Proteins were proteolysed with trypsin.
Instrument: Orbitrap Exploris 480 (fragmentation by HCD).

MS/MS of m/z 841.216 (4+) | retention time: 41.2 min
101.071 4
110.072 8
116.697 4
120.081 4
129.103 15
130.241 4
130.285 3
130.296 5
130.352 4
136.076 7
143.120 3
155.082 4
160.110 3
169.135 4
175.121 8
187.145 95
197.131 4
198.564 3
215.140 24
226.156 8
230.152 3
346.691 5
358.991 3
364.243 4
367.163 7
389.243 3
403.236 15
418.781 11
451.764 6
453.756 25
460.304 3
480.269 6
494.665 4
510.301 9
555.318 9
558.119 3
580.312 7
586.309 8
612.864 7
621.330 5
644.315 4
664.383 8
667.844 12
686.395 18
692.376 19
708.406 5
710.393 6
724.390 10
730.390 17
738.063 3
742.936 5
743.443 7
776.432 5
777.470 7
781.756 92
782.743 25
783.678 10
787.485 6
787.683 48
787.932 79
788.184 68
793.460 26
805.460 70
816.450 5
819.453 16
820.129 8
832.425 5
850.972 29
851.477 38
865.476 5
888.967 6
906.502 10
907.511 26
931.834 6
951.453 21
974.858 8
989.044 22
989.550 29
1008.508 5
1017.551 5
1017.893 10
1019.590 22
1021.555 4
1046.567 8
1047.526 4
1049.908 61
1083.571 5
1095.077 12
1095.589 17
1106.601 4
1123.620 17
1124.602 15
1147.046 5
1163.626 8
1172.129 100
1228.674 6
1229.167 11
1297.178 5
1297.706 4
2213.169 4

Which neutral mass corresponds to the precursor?
3360.835 Da, calculated as (m/z − 1.00728) × 4.

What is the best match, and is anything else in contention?
TIPKESLHLPGPDYLDTIFTATDRPVPVIR
Certainty: 99%

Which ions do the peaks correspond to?
Imm-H 110.072, Imm-F 120.081, Imm-Y 136.076, internal PG 155.082, y1 175.121, a2 187.145, b2-H2O 197.131, b2 215.140, internal PK 226.156, internal PGPD 367.163, y7²⁺ 418.781, b8²⁺ 453.756, b9²⁺ 510.301, internal PKESL 555.318, y11²⁺ 612.864, y12²⁺ 686.395, internal PKESLH 692.376, y19³⁺ 730.390, y13²⁺ 742.936, y13²⁺ iso1 743.443, y21³⁺ 781.756, y28⁴⁺ 787.683, y28⁴⁺ iso1 787.932, y28⁴⁺ iso2 788.184, y14²⁺ 793.460, y22³⁺ 819.453, y15²⁺ 850.972, y15²⁺ iso1 851.477, b16²⁺ 888.967, b8 906.502, y16²⁺ 907.511, y25³⁺ 931.834, y26³⁺ 974.858, y17²⁺ 989.044, y17²⁺ iso1 989.550, y27³⁺ 1017.551, y27³⁺ iso1 1017.893, b9 1019.590, y18²⁺ 1046.567, y28³⁺ 1049.908, y19²⁺ 1095.077, y20²⁺ 1123.620, y21-NH3²⁺ 1163.626, y21²⁺ 1172.129, y22²⁺ 1228.674, y22²⁺ iso1 1229.167, y23²⁺ 1297.178